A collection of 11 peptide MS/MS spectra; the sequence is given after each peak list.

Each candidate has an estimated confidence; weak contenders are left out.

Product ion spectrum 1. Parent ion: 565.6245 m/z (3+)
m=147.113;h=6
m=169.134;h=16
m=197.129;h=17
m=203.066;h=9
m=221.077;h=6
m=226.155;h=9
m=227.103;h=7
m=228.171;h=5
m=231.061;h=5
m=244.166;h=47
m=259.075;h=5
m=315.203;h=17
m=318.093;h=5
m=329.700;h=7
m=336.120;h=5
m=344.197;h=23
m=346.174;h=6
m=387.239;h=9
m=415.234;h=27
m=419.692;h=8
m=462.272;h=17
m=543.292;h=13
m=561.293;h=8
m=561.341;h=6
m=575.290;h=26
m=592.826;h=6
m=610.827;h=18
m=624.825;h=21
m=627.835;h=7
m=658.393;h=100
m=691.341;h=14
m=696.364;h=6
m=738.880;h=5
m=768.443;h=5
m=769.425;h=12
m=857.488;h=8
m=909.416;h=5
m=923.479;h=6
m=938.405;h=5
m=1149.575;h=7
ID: VKDGYQM[+15.9949]AQPVFAPK [99%]
Modifications: oxidation on M7; Monoisotopic mass: 1693.8498 Da; Matched intensity: 66%; Observed mass: 1693.852 Da
Annotation: 147.11 y(1)+, 169.13 PV-CO internal, 197.13 PV internal, 226.16 y(2)-H2O+, 228.17 b(2)+, 244.17 y(2)+, 315.20 y(3)+, 329.70 y(6)++, 336.12 DGY internal, 344.20 PVF internal, 346.17 b(6)++, 415.23 PVFA internal, 419.69 b(7)++, 462.27 y(4)+, 561.34 y(5)+, 658.39 y(6)+, 691.34 b(6)+, 769.43 y(7)-NH3+, 857.49 y(8)+, 909.42 b(8)+

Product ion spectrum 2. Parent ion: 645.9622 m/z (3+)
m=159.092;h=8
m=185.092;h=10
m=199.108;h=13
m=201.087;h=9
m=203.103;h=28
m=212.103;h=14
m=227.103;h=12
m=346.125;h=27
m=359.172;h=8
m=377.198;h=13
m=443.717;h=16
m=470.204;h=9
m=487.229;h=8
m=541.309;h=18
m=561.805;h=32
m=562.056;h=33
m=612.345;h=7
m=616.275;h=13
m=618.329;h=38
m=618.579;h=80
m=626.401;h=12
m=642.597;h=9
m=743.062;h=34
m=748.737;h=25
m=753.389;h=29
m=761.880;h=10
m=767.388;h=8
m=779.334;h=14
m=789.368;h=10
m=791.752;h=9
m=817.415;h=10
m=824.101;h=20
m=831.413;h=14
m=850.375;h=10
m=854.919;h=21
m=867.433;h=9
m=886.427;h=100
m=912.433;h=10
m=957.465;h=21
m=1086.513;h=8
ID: AGPNFEYAEAPSRLSPDD [90%]
Modifications: none; Monoisotopic mass: 1934.8646 Da; Matched intensity: 34%; Observed mass: 1934.865 Da
Annotation: 346.13 y(3)+, 359.17 PNF internal, 443.72 y(8)++, 470.20 b(5)-NH3+, 487.23 b(5)+, 541.31 PSRLS internal, 616.28 b(6)+, 779.33 b(7)+, 789.37 y(7)+, 850.38 b(8)+, 886.43 y(8)+, 957.47 y(9)+, 1086.51 y(10)+

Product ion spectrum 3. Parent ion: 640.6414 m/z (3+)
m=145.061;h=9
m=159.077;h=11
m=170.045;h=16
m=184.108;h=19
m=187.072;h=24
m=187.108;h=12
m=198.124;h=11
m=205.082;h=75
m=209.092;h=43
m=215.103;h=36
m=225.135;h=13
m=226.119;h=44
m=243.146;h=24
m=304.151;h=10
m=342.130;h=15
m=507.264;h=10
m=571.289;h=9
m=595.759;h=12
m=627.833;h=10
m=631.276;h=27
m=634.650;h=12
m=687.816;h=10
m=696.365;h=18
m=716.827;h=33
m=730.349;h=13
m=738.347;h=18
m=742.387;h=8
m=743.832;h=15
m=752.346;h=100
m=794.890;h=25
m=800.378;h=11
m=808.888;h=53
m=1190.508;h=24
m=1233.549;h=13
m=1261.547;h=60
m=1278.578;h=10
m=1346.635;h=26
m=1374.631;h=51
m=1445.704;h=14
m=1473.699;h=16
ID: NKPEDYQGGRTGEAIVDA [90%]
Modifications: none; Monoisotopic mass: 1918.9021 Da; Matched intensity: 50%; Observed mass: 1918.902 Da
Annotation: 159.08 TG internal, 187.07 y(2)-H2O+, 187.11 VD-CO internal, 205.08 y(2)+, 215.10 VD internal, 225.14 b(2)-H2O+, 226.12 b(2)-NH3+, 243.15 b(2)+, 304.15 y(3)+, 342.13 PED internal, 716.83 b(13)++, 743.83 b(14)-NH3++, 752.35 b(14)++, 800.38 b(15)-NH3++, 808.89 b(15)++

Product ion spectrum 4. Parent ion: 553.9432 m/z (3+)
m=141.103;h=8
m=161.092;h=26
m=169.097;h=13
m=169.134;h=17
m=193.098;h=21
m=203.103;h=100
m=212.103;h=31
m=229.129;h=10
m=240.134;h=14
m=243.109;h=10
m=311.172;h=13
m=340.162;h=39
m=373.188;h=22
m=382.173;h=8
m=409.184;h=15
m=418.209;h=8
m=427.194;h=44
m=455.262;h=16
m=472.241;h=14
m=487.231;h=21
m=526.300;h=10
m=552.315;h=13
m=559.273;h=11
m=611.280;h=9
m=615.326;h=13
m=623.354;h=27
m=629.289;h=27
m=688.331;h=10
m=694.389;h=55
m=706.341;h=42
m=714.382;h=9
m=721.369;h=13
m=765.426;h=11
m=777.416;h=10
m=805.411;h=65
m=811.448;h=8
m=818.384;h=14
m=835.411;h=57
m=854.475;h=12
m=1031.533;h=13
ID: GYKPFQNPVPNQSPS [90%]
Modifications: none; Monoisotopic mass: 1658.8053 Da; Matched intensity: 46%; Observed mass: 1658.808 Da
Annotation: 193.10 a(2)+, 203.10 y(2)+, 311.17 NPV internal, 340.16 QNP internal, 373.19 PFQ internal, 418.21 b(7)++, 427.19 PNQS internal, 487.23 PFQN internal, 611.28 y(6)-H2O+, 629.29 y(6)+, 721.37 b(6)+, 818.38 b(7)-NH3+, 835.41 b(7)+, 1031.53 b(9)+

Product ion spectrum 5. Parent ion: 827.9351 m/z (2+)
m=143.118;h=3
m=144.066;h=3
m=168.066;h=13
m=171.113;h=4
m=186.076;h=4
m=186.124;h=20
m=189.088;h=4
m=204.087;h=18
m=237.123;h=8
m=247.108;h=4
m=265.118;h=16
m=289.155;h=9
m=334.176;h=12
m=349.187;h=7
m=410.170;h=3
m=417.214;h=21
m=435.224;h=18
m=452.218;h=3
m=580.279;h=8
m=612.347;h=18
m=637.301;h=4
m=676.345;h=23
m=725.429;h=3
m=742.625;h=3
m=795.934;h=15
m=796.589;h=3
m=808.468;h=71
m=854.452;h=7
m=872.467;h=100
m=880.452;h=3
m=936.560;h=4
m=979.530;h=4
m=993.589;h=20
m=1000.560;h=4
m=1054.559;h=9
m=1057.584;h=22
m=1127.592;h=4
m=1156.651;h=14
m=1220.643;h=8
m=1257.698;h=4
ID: GLYTYGKPVPGRVTM[+15.9949] [95%]
Modifications: oxidation on M15; Monoisotopic mass: 1653.8549 Da; Matched intensity: 85%; Observed mass: 1653.856 Da
Annotation: 143.12 a(2)+, 171.11 b(2)+, 186.12 GK internal, 237.12 YT-CO internal, 247.11 YT-H2O internal, 265.12 YT internal, 334.18 b(3)+, 349.19 YGK internal, 417.21 b(4)-H2O+, 435.22 b(4)+, 580.28 b(5)-H2O+, 612.35 y(6)-CH4SO+, 637.30 b(6)-H2O+, 676.35 y(6)+, 795.93 p-CH4SO++, 808.47 y(8)-CH4SO+, 854.45 y(8)-H2O+, 872.47 y(8)+, 880.45 b(8)+, 936.56 y(9)-CH4SO+, 979.53 b(9)+, 993.59 y(10)-CH4SO+, 1000.56 y(9)+, 1057.58 y(10)+, 1156.65 y(11)-CH4SO+, 1220.64 y(11)+, 1257.70 y(12)-CH4SO+

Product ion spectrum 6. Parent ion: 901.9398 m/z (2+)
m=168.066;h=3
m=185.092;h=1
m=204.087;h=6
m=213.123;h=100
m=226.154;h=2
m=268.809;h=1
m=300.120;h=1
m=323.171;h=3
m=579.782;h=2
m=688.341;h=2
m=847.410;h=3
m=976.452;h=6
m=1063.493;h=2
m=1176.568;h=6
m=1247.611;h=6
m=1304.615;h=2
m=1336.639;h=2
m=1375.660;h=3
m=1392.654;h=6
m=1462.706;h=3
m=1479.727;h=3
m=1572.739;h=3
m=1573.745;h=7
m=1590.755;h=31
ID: PTGPPPYHESLAGASQPP [99%]
Modifications: none; Monoisotopic mass: 1801.8635 Da; Matched intensity: 89%; Observed mass: 1801.865 Da
Annotation: 213.12 y(2)+, 323.17 y(3)-H2O+, 579.78 b(11)-H2O++, 688.34 b(14)++, 847.41 b(8)+, 976.45 b(9)+, 1063.49 b(10)+, 1176.57 b(11)+, 1247.61 b(12)+, 1304.62 b(13)+, 1336.64 y(13)-NH3+, 1375.66 b(14)+, 1462.71 b(15)+, 1572.74 b(16)-H2O+, 1573.75 b(16)-NH3+, 1590.76 b(16)+

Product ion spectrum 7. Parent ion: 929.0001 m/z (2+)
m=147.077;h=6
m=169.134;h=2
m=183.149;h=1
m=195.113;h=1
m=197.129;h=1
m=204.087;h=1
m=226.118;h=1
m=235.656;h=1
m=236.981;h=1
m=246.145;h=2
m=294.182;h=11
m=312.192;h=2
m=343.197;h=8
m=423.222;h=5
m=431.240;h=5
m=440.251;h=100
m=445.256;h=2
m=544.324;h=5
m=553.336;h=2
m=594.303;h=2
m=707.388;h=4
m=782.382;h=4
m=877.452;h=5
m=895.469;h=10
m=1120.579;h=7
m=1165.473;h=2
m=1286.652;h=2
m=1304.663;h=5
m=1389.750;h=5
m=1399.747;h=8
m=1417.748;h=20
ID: LPPHVYSTPQPSLPPVQ [99%]
Modifications: none; Monoisotopic mass: 1855.9832 Da; Matched intensity: 95%; Observed mass: 1855.986 Da
Annotation: 147.08 y(1)+, 169.13 PV-CO internal, 183.15 a(2)+, 195.11 PP internal, 197.13 PV internal, 226.12 PQ internal, 246.15 y(2)+, 294.18 PPV internal, 343.20 y(3)+, 423.22 y(4)-NH3+, 431.24 PPHV internal, 440.25 y(4)+, 445.26 b(4)+, 544.32 b(5)+, 553.34 y(5)+, 594.30 PPHVY internal, 707.39 b(6)+, 877.45 b(8)-H2O+, 895.47 b(8)+, 1120.58 b(10)+, 1286.65 b(12)-H2O+, 1304.66 b(12)+, 1389.75 a(13)+, 1399.75 b(13)-H2O+, 1417.75 b(13)+

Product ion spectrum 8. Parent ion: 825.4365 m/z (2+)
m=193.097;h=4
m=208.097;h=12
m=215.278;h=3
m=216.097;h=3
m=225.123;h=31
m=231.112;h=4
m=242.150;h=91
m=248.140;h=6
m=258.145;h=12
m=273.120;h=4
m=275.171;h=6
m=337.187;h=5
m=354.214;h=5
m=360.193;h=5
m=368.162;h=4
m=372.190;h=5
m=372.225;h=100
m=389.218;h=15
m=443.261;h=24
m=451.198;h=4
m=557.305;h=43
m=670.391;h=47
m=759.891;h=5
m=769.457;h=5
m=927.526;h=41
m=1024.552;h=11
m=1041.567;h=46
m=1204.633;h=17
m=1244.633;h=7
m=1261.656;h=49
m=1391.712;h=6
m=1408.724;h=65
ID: LQFGYNTGVINAPQK [99%]
Modifications: none; Monoisotopic mass: 1648.8573 Da; Matched intensity: 93%; Observed mass: 1648.858 Da
Annotation: 216.10 NT internal, 225.12 b(2)-NH3+, 242.15 b(2)+, 258.15 y(2)-NH3+, 273.12 NTG internal, 275.17 y(2)+, 354.21 y(3)-H2O+, 368.16 FGY internal, 372.19 b(3)-NH3+, 372.23 y(3)+, 389.22 b(3)+, 443.26 y(4)+, 557.31 y(5)+, 670.39 y(6)+, 759.89 y(14)-H2O++, 769.46 y(7)+, 927.53 y(9)+, 1024.55 y(10)-NH3+, 1041.57 y(10)+, 1204.63 y(11)+, 1244.63 y(12)-NH3+, 1261.66 y(12)+, 1408.72 y(13)+

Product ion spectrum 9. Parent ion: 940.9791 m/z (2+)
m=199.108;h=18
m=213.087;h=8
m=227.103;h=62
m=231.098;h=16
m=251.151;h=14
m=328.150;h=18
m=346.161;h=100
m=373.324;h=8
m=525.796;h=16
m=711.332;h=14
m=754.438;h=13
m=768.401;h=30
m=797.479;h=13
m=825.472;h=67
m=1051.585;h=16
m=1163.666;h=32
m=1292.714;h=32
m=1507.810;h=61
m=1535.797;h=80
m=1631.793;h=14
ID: LHLRFSAPQIENEPET [90%]
Modifications: none; Monoisotopic mass: 1879.9428 Da; Matched intensity: 93%; Observed mass: 1879.944 Da
Annotation: 199.11 EP-CO internal, 227.10 EP internal, 231.10 y(2)-H2O+, 251.15 b(2)+, 328.15 y(3)-H2O+, 346.16 y(3)+, 525.80 b(9)++, 711.33 PQIENE internal, 754.44 b(6)+, 768.40 b(13)++, 797.48 a(7)+, 825.47 b(7)+, 1163.67 b(10)+, 1292.71 b(11)+, 1507.81 a(13)+, 1535.80 b(13)+

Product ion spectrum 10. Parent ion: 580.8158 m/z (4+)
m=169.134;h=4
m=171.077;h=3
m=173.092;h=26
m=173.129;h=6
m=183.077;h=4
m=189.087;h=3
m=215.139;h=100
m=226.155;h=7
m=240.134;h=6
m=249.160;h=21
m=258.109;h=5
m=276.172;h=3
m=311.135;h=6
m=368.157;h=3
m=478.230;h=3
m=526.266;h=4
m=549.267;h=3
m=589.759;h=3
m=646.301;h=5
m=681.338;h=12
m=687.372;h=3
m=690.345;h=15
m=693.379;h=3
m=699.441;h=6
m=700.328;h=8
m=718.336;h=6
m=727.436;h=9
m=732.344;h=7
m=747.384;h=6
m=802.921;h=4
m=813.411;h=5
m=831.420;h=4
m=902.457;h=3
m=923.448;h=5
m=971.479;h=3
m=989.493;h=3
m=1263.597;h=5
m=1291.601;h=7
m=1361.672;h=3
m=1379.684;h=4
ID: EAQKSSSIASFKDPKISTSLPV [90%]
Modifications: none; Monoisotopic mass: 2319.2322 Da; Matched intensity: 68%; Observed mass: 2319.234 Da
Annotation: 171.08 ST-H2O internal, 173.09 a(2)+, 183.08 b(2)-H2O+, 189.09 ST internal, 215.14 y(2)+, 226.16 PK internal, 276.17 FK internal, 311.14 b(3)-H2O+, 478.23 SFKD internal, 526.27 b(5)-H2O+, 681.34 b(13)-H2O++, 690.35 b(13)++, 700.33 b(7)-H2O+, 718.34 b(7)+, 802.92 b(15)++, 813.41 b(8)-H2O+, 831.42 b(8)+, 902.46 b(9)+, 971.48 b(10)-H2O+, 989.49 b(10)+, 1361.67 b(13)-H2O+, 1379.68 b(13)+

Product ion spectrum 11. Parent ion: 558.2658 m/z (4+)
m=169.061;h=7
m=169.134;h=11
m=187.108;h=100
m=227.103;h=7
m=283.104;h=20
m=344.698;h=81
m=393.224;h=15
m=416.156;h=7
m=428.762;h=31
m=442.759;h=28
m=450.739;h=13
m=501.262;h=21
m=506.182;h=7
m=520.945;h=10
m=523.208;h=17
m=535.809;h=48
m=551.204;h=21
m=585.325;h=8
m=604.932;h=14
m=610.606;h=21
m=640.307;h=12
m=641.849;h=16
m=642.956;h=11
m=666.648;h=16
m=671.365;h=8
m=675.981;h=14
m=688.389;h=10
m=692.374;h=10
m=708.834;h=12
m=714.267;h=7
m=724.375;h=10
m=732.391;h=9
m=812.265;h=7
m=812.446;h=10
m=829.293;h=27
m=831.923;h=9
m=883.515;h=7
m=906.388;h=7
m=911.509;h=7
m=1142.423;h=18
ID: EGNMHYDTPDIRRFDPVPA [90%]
Modifications: none; Monoisotopic mass: 2229.0273 Da; Matched intensity: 42%; Observed mass: 2229.034 Da
Annotation: 169.06 b(2)-H2O+, 187.11 y(2)+, 283.10 b(3)-H2O+, 416.16 HYD internal, 523.21 b(9)++, 535.81 y(9)++, 551.20 b(5)-H2O+, 641.85 y(11)++, 692.37 y(12)++, 714.27 b(6)-H2O+, 829.29 b(7)-H2O+, 1142.42 b(10)-H2O+

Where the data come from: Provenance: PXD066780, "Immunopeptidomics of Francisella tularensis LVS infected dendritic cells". The study identifies MHC class II peptides from Francisella tularensis presented by mouse bone marrow-derived dendritic cells infected with the LVS strain or its dsbA deletion mutant, with lipopolysaccharide-stimulated uninfected cells as controls. It also compares the proteomes of in vitro cultured LVS and LVS dsbA mutant bacteria by label-free quantitation. Which protease was used? None; the peptides were measured undigested. Spectrometer: Q Exactive.